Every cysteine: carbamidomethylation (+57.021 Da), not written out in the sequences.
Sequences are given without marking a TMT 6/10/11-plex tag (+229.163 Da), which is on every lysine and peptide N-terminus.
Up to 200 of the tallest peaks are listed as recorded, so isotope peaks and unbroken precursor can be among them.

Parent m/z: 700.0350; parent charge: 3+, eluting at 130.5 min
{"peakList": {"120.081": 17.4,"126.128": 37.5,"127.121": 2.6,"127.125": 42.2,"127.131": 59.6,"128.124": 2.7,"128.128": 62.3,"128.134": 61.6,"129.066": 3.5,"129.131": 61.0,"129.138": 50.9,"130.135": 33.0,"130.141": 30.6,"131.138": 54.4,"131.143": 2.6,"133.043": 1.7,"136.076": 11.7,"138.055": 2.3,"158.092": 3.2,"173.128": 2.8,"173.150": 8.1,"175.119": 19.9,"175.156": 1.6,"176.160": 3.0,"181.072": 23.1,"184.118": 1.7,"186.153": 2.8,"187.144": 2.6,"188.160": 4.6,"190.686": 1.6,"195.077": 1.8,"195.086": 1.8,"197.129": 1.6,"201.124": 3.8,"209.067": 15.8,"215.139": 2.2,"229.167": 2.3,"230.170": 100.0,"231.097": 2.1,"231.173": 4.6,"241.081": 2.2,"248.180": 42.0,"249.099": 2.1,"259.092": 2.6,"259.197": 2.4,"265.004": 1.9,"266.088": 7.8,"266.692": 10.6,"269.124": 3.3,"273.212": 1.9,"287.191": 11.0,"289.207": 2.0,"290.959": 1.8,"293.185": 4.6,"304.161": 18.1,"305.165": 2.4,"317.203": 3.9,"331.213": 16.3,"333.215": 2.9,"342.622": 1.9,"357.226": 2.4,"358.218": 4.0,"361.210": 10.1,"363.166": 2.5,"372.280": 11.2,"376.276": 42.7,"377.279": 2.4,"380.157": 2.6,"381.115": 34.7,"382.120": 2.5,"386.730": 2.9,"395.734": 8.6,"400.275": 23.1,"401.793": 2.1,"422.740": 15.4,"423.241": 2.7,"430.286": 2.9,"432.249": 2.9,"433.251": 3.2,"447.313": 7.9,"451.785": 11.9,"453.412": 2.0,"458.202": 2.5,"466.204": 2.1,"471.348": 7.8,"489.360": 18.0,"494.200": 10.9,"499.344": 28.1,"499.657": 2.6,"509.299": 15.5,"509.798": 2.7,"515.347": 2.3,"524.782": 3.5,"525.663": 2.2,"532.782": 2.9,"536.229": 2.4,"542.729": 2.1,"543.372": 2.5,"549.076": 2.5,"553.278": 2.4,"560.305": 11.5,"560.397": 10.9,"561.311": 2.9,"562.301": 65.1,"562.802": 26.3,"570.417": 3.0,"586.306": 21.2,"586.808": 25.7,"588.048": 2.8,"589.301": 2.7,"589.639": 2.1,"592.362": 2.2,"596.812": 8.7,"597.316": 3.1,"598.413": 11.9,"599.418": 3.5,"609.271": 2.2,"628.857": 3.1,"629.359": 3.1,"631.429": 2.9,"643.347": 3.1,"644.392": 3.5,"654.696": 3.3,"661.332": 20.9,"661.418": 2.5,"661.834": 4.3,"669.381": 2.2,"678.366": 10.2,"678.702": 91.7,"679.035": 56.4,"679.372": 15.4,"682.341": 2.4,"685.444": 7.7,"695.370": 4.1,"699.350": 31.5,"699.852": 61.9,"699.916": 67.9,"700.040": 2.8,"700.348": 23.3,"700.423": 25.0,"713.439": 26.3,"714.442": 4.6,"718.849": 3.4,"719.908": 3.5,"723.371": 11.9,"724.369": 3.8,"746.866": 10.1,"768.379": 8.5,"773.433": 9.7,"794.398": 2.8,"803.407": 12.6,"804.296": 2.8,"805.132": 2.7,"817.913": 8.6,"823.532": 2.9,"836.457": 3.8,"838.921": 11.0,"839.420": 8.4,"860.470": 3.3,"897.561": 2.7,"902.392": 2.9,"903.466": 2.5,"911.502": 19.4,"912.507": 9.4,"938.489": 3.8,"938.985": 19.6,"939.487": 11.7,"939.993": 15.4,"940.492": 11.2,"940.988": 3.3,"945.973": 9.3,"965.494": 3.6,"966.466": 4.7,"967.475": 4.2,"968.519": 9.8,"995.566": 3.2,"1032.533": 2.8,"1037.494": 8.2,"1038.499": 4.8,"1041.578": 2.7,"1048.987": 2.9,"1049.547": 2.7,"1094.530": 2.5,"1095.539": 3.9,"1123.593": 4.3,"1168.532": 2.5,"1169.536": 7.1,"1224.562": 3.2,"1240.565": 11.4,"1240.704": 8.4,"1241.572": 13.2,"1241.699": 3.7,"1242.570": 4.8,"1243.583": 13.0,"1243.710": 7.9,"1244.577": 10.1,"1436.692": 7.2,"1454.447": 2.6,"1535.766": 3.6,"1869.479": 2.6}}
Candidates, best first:
* GLVVDM(ox)DGFEEERK [high, 99%]
Elemental formula: C85[13C]8H150N20[15N]2O30S
Monoisotopic mass: 2097.0818 Da
Error: +0.7 ppm
Bond coverage: 11 of 13
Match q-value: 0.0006
From protein: Alanine--tRNA ligase, cytoplasmic (AARS1, P49588)
Location: 433-446
Order not shown by the fragments: G8-E10
What each peak is: 376.276 y1; 266.692 y2^2+; 661.418 y3; 331.213 y3^2+; 395.734 y4^2+; 1123.593 y7; 562.301 y7^2+; 287.191 b1; 400.275 b2; 499.344 b3; 598.413 b4; 713.439 b5; 860.470 b6; 515.347 y2-NH3; 644.392 y3-NH3; 773.433 y4-NH3; 386.730 y4-H2O^2+; 1049.547 y6-NH3; 524.782 y6-H2O^2+; 1436.692 y10-CH4SO; 911.502 b7-CH4SO; 968.519 b8-CH4SO; 259.197 a1; 372.280 a2; 471.348 a3; 570.417 a4; 685.444 a5; 678.702 precursor-CH4SO^3+; 120.081 immonium F; 230.170 intact tag; 126.128 reporter; 127.121 reporter; 127.125 reporter; 127.131 reporter; 128.124 reporter; 128.128 reporter; 128.134 reporter; 129.131 reporter; 129.138 reporter; 130.135 reporter; 130.141 reporter; 131.138 reporter; 131.143 reporter; 231.173 intact tag isotope; 377.279 y1 isotope; 562.802 y7^2+ isotope; 599.418 b4 isotope; 679.035 precursor-CH4SO^3+ isotope; 679.372 precursor-CH4SO^3+ 2nd isotope; 714.442 b5 isotope; 912.507 b7-CH4SO isotope

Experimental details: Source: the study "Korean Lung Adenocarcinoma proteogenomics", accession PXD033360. Organism(s): Homo sapiens. Sample details: material: lung tissue; clinical group: never-smoker lung adenocarcinoma without EGFR or ALK alteration; extract: tryptic peptides, high-pH reversed-phase fraction, global proteome; fraction: 24. The peptides result from digestion with trypsin. Mass spectrometer: Q Exactive. Fragmentation method: HCD.